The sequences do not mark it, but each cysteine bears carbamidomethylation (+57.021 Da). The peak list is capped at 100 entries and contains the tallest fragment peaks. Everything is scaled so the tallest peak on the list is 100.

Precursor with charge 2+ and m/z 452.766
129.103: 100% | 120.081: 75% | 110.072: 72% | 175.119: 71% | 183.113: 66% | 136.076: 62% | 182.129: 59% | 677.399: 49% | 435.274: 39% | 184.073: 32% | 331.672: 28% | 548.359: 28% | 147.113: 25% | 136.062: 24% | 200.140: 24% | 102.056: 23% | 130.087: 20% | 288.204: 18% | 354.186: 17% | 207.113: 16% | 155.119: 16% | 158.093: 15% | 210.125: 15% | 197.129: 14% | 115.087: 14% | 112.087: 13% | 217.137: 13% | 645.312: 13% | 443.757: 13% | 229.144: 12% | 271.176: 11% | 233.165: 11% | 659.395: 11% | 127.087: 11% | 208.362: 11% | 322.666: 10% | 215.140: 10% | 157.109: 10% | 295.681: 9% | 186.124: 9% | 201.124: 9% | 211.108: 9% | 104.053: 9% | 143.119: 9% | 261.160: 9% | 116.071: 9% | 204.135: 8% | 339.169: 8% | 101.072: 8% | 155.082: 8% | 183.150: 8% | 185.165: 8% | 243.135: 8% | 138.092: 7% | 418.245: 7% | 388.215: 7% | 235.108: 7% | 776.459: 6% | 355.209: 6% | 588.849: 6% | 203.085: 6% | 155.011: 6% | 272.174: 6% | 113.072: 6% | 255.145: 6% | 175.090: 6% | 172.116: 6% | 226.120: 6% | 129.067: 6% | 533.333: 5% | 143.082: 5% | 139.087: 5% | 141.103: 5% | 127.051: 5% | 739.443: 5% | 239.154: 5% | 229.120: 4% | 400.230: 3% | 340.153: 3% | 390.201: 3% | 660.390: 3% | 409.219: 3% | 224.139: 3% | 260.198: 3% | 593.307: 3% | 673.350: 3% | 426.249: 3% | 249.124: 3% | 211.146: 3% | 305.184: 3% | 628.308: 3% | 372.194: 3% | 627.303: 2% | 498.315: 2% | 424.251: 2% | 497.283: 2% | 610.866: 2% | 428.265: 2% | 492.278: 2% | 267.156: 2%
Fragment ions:
  175.119 y1 +R
  288.204 y2 +L
  435.274 y3 +F
  548.359 y4 +I
  677.399 y5 +E
  776.459 y6 +V
  157.109 y1-H2O
  158.093 y1-NH3
  271.176 y2-NH3
  418.245 y3-NH3
  659.395 y5-H2O
  210.125 b2-H2O
  211.108 b2-NH3
  339.169 b3-H2O
  340.153 b3-NH3
  101.072 a1
  200.140 a2
  443.757 parent-H2O(2+)
  372.194 int(EIF-H2O)
  390.201 int(EIF)
  102.056 imm. E
  112.087 imm. R-NH3
  120.081 imm. F
Suggested sequence: QVEIFLR [very high, 99%]
Share of listed intensity explained: 33%
Backbone bonds with an ion: 6 of 6
Protein: glucokinase (NCU00575, Q7SF75)
Protein positions: 354-360
Stretches of unproven order: none

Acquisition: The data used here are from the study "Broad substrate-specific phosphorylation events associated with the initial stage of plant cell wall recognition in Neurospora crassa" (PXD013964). Material from Neurospora crassa was analysed. Protein digestion was performed with trypsin. Recorded on Q Exactive.